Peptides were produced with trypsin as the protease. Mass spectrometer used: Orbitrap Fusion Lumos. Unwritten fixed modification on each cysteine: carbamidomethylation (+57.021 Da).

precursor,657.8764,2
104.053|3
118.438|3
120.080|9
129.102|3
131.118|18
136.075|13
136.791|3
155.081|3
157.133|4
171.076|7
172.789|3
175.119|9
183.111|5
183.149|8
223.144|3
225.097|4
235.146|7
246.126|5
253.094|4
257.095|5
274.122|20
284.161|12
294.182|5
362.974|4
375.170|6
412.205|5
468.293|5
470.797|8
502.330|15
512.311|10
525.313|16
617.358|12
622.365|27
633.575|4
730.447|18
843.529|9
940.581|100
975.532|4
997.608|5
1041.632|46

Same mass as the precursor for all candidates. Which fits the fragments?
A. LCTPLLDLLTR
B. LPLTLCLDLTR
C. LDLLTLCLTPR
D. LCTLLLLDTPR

Option: A; peptide: LCTPLLDLLTR. Matched b and y fragment ions: 10 for A, 2 for B, 1 for C and 6 for D.

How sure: 99%
Identified fragments:
175.119	y1
246.126	a2
274.122	b2
375.170	b3
470.797	y8^2+
502.330	y4
512.311	y9-H2O^2+
617.358	y5
730.447	y6
843.529	y7
940.581	y8
1041.632	y9